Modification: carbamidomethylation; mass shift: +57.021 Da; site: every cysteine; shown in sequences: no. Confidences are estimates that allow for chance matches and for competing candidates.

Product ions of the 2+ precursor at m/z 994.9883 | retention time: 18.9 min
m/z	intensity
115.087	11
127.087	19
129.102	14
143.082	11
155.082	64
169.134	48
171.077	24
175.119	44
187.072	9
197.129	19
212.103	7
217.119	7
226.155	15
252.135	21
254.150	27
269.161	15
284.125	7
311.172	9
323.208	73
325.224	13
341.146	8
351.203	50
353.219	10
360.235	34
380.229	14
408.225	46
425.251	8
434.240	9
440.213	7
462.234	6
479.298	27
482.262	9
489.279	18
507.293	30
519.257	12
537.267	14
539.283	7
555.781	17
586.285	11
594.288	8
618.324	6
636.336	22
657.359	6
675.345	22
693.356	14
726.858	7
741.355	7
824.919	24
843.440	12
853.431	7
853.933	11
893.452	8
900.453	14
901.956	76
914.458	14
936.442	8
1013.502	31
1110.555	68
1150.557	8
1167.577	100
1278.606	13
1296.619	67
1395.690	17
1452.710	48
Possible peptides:
1) GEPGPTGIQ[+0.9840]GPPGPAGEEGKR	0.90
Monoisotopic mass: 1987.9599 Da
Mass error: +1.1 ppm
Matched intensity: 27%
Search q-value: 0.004
Observed mass: 1987.962 Da
Stretches of unproven order: G1-E2, P5-P12, P14-A15, G19-K20
Fragment ions: y1 175.119, y3 360.235, y4 489.279, y5 618.324, y6 675.345, y8 843.440, y9 900.453, y17(2+) 824.919, y18(2+) 853.431, y19(2+) 901.956, b2 187.072, b3 284.125, b4 341.146, y19-NH3(2+) 893.452, b15-H2O 1296.619, int PGP 252.135, y18(2+) M+1 853.933

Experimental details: The digestion used trypsin. Acquisition was done on Q Exactive.